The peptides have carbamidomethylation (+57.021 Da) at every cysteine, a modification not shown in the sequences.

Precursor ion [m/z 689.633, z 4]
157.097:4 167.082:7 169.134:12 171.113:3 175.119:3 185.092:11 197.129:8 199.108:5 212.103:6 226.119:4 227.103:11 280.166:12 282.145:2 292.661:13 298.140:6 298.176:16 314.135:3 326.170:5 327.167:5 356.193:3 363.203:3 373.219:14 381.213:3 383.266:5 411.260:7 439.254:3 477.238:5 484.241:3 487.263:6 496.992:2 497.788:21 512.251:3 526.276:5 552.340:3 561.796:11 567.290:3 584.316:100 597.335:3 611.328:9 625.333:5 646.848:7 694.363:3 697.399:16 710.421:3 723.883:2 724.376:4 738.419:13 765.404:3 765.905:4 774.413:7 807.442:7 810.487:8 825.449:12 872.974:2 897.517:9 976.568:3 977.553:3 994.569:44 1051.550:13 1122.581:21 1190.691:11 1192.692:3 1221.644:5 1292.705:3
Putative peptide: WPEVLLSPEAVAATTPVPSLLPNPTR, 0.95
Elemental formula: C127H203N31O37
Bond coverage: 16 of 25
Taxon: Homo sapiens
Precursor neutral mass: 2754.503 Da
Order not shown by the fragments: W1-V4, P8-E9, A12-T15, P16-V17, P24-T25
Matched peaks:
157.097 4 SP-CO internal
167.082 7 SP-H2O internal
169.134 12 PV-CO internal
171.113 3 AV internal
175.119 3 y1
185.092 11 SP internal
197.129 8 PV internal
199.108 5 TP internal
212.103 6 PN internal
226.119 4 ?
227.103 11 PE internal
280.166 12 LSP-H2O internal
282.145 2 ?
292.661 13 y5^2+
298.140 6 PEA internal
298.176 16 LSP internal
314.135 3 SPE internal
326.170 5 PEV internal
327.167 5 ?
356.193 3 y3-NH3
363.203 3 ?
373.219 14 y3
381.213 3 PVPS internal
383.266 5 ?
411.260 7 LLSP internal
439.254 3 PEVL internal
477.238 5 ?
484.241 3 ?
487.263 6 y4
496.992 2 ?
497.788 21 y9^2+
512.251 3 b4
526.276 5 ?
552.340 3 PEVLL internal
561.796 11 ?
567.290 3 y5-NH3
584.316 100 y5
597.335 3 ?
611.328 9 ?
625.333 5 b5
646.848 7 ?
694.363 3 ?
697.399 16 y6
710.421 3 a6
723.883 2 ?
724.376 4 ?
738.419 13 b6
765.404 3 ?
765.905 4 ?
774.413 7 ?
807.442 7 b7-H2O
810.487 8 y7
825.449 12 b7
872.974 2 ?
897.517 9 y8
976.568 3 ?
977.553 3 ?
994.569 44 y9
1051.550 13 b9
1122.581 21 b10
1190.691 11 y11
1192.692 3 ?
1221.644 5 b11
1292.705 3 ?

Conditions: The origin of the sample is Homo sapiens. Enzymatic digestion was performed using trypsin. Fragmented using HCD.